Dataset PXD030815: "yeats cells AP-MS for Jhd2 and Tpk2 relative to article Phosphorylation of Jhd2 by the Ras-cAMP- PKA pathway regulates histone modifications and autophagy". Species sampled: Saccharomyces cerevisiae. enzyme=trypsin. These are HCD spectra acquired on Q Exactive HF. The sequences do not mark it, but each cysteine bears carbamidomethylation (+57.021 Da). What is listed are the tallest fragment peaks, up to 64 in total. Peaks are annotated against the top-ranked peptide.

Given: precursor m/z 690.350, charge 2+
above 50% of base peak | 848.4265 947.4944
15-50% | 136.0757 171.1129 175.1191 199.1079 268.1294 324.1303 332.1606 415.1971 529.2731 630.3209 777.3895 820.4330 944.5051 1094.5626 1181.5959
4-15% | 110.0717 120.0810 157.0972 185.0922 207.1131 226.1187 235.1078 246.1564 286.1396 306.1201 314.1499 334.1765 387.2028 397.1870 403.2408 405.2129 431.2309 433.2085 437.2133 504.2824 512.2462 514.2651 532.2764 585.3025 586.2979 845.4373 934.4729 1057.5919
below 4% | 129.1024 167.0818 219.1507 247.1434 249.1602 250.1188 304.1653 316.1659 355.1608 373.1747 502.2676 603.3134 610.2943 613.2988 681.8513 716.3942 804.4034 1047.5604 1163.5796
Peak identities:
| m/z | ion |
|---|---|
| 175.1191 | y1 |
| 304.1653 | y2 |
| 529.2731 | y4 |
| 630.3209 | y5 |
| 777.3895 | y6 |
| 848.4265 | y7 |
| 947.4944 | y8 |
| 1094.5626 | y9 |
| 1181.5959 | y10 |
| 199.1079 | b2 |
| 286.1396 | b3 |
| 433.2085 | b4 |
| 532.2764 | b5 |
| 603.3134 | b6 |
| 512.2462 | y4-NH3 |
| 613.2988 | y5-NH3 |
| 1163.5796 | y10-H2O |
| 268.1294 | b3-H2O |
| 415.1971 | b4-H2O |
| 514.2651 | b5-H2O |
| 585.3025 | b6-H2O |
| 171.1129 | a2 |
| 405.2129 | a4 |
| 504.2824 | a5 |
| 157.0972 | internal PS-CO |
| 167.0818 | internal PS-H2O |
| 185.0922 | internal PS |
| 207.1131 | internal SF-CO |
| 219.1507 | internal FV-CO |
| 226.1187 | internal PQ |
| 235.1078 | internal SF |
| 247.1434 | internal FV |
| 314.1499 | internal PSF-H2O |
| 316.1659 | internal SFV-H2O |
| 332.1606 | internal PSF |
| 334.1765 | internal SFV |
| 355.1608 | internal PQE |
| 431.2309 | internal PSFV |
| 502.2676 | internal PSFVA |
| 120.0810 | Imm-F |
Candidates:
- TPSFVAFTPQER [0.99]
Molecular formula: C63H94N16O19; Monoisotopic mass: 1378.6881 Da; Organism: Saccharomyces cerevisiae; Cleavage: one end was not made by the enzyme